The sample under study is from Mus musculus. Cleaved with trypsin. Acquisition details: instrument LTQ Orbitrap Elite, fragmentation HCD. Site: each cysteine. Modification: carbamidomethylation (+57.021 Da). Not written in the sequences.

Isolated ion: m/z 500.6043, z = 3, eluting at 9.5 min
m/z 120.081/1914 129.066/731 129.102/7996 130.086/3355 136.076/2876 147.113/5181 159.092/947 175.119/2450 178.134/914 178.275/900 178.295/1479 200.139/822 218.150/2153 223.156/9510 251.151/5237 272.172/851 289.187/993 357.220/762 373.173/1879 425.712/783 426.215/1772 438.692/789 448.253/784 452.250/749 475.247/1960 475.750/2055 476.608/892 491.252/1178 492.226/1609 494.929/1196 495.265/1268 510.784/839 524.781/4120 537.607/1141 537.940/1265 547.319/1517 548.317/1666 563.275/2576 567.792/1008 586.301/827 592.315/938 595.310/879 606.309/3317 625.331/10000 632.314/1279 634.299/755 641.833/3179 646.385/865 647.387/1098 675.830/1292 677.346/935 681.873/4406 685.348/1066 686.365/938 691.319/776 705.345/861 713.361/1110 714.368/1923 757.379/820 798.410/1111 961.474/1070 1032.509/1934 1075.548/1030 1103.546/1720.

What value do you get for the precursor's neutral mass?
Applying (m/z − 1.00728) × 3 yields 1498.791 Da.

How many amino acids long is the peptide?
It contains 13 residues.

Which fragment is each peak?
* 625.331 = y11++
* 223.156 = a2
* 129.102 = y1-H2O
* 251.151 = b2
* 147.113 = y1
* 681.873 = y12++
* 524.781 = b9++
* 130.086 = y1-NH3
* 606.309 = b10++
* 641.833 = b11++
* 136.076 = immonium Y
* 218.150 = y2
* 475.750 = b8++ isotope
* 475.247 = b8++
* 495.265 = precursor-NH3+++ isotope
* 494.929 = precursor-NH3+++
* 289.187 = y3
* 677.346 = b12++
* 200.139 = y2-H2O
* 452.250 = y4

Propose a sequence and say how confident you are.
HIAVERDQVYAAK (firm)

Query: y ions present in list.
y1, y2, y3, y4, y11 and y12.

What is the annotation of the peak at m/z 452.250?
The peak at m/z 452.250 belongs to y4, i.e. the last 4 residues (YAAK), charge 1+.

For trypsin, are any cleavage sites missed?
Missed cleavage count: 1; located after R6.